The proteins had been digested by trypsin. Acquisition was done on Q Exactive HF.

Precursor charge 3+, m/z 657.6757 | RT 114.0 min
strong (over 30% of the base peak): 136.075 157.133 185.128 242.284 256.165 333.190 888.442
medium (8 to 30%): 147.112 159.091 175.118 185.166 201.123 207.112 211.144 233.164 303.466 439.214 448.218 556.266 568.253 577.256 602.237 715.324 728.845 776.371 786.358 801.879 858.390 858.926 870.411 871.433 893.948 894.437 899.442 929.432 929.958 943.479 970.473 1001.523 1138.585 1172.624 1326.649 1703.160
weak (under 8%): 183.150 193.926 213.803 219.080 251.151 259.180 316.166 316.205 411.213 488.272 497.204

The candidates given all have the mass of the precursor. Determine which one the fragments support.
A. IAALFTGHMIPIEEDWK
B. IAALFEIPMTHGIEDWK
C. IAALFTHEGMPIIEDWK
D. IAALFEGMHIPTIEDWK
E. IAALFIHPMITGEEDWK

Pick D, IAALFEGMHIPTIEDWK. Per candidate, the matched b and y ions number 8 for A, 9 for B, 8 for C, 13 for D and 8 for E.

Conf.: very strong
Peak annotations: 888.442 y7; 185.128 b2; 333.190 y2; 157.133 a2; 256.165 b3; 970.473 b9; 1001.523 y8; 893.948 y15++; 147.112 y1; 159.091 W immonium; 801.879 y13++; 1138.585 y9; 448.218 y3; 211.144 internal-IP; 1326.649 y11; 577.256 y4; 439.214 internal-GMHI; 251.151 internal-HI; 316.166 y2-NH3; 183.150 internal-IP-CO